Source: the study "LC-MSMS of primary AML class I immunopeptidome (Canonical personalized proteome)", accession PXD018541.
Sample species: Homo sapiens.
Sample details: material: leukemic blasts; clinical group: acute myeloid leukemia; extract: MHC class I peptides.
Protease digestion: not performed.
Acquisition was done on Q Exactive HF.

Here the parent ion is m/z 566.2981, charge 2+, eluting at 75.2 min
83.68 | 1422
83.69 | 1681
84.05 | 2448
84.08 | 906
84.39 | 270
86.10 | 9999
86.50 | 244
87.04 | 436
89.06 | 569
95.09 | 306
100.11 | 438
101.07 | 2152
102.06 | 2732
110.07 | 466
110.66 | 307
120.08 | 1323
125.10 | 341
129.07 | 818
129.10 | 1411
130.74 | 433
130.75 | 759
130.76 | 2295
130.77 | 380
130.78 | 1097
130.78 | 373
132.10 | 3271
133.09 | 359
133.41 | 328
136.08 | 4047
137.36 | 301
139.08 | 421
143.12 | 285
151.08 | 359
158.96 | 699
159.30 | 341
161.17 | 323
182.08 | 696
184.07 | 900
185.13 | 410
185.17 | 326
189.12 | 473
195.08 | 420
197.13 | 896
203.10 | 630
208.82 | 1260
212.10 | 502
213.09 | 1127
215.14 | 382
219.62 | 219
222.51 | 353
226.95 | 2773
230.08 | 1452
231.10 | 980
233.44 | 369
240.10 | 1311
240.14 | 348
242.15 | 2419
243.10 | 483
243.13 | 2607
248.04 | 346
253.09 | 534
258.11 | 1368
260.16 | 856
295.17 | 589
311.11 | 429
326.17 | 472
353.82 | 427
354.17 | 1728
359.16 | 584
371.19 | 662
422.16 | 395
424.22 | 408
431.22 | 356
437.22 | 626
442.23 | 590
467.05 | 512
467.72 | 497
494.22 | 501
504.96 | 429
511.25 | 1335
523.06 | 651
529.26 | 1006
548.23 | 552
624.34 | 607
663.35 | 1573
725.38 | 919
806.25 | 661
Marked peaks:
ion	m/z
imm E-H2O	84.05
imm L/I	86.10
a1	101.07
imm E	102.06
y1	132.10
b2-H2O	240.10
y2-H2O	242.15
y2-NH3	243.13
b2	258.11
y2	260.16
b3-NH3	354.17
internal-TEQ	359.16
b3	371.19
b4-H2O	424.22
internal-SITE	431.22
b4	442.23
b5-H2O	511.25
b5	529.26
b6-H2O	624.34
b7-H2O	725.38
What it could be: {"QEIASITEQL": "secure"}
Modifications: none
Molecular formula: C48H82N12O19
Calculated monoisotopic mass: 1130.5819 Da
Precursor mass error: -0.2 ppm
Intensity explained: 44%
Bonds covered: 6 of 9
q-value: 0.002
Protein match: Telomere-associated protein RIF1 (RIF1, Q5UIP0)